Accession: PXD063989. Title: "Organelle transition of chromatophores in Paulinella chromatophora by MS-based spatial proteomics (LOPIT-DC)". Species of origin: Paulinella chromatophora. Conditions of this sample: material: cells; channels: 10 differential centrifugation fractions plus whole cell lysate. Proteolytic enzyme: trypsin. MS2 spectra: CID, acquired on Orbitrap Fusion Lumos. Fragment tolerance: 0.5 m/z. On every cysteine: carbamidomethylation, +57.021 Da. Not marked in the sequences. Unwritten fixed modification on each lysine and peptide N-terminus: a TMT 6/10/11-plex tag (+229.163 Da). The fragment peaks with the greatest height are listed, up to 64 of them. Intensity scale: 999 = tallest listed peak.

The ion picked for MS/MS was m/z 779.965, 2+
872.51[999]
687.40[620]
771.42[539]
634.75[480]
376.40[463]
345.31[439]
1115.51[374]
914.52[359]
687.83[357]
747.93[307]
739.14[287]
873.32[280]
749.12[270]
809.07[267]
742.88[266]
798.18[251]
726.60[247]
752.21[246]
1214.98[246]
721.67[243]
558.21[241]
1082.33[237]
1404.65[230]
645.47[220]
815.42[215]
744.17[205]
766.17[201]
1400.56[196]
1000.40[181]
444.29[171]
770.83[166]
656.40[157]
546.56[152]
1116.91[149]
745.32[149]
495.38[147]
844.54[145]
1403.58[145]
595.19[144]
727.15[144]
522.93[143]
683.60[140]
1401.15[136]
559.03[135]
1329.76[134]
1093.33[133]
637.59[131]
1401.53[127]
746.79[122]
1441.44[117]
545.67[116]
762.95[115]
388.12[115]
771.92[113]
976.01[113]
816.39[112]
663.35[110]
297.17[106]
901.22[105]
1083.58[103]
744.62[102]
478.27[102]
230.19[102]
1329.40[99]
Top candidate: DVNSVQPLTK
ID confidence: 0.99
Calculated monoisotopic mass: 1557.9132 Da
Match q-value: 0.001
Protein match: 2-isopropylmalate synthase (leuA, B1X5H2)
Location: 268-277
Peak identities:
345.31: b1
376.40: y1
444.29: b2
558.21: b3
645.47: b4
687.40: y4
771.42: p-H2O(2+)
815.42: y5
816.39: y5+i
872.51: b6
873.32: b6+i
914.52: y6
1115.51: y8